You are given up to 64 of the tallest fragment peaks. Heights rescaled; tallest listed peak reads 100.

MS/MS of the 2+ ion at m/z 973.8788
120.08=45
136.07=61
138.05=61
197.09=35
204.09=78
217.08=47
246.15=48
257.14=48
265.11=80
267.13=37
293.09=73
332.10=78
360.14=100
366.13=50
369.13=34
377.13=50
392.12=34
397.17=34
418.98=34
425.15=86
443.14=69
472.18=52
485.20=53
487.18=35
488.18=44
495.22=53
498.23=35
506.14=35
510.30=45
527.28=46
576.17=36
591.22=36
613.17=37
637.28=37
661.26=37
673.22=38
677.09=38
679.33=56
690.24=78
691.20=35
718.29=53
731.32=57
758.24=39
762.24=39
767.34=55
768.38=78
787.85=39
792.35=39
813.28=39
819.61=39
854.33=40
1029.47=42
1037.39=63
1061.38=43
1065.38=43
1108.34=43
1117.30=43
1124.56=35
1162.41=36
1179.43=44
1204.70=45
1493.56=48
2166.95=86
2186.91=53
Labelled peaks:
246.15: y(2)
768.38: y(6)
332.10: b(3)
576.17: b(5)
691.20: b(6)
762.24: b(7)
1065.38: b(10)
1179.43: b(11)
443.14: b(4)-H2O
673.22: b(6)-H2O
1162.41: b(11)-NH3
217.08: a(2)
120.08: Imm-F
136.07: Imm-Y
Leading candidate: DESEDDASDTNPDFYIN [90%]
Modifications: none
Chemical formula: C80H111N19O38
Calculated monoisotopic mass: 1945.7337 Da
Error: +4.8 ppm
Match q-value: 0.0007
Protein match: Cation-independent mannose-6-phosphate receptor (IGF2R, P11717)
Residues: 1677-1693
Taxon: Homo sapiens
Measured neutral mass: 1945.743 Da
Order not fixed by the main ion series: D1-S3, E4-D5, S8-T10, P12-Y15, I16-N17

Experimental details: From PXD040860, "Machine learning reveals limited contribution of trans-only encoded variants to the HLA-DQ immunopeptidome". Organism: Homo sapiens. Sample details: run type: fraction series; strain: IHW09031; material: HLA-homozygous B lymphoblastoid cells; medium: RPMI with 15% fetal bovine serum and sodium pyruvate; extract: HLA-DQ-bound peptides (SPVL3 antibody affinity eluate); fraction: RP-HPLC fraction 20. Protease treatment was omitted before the peptides were measured. The experiment used TripleTOF 5600 as its mass spectrometer.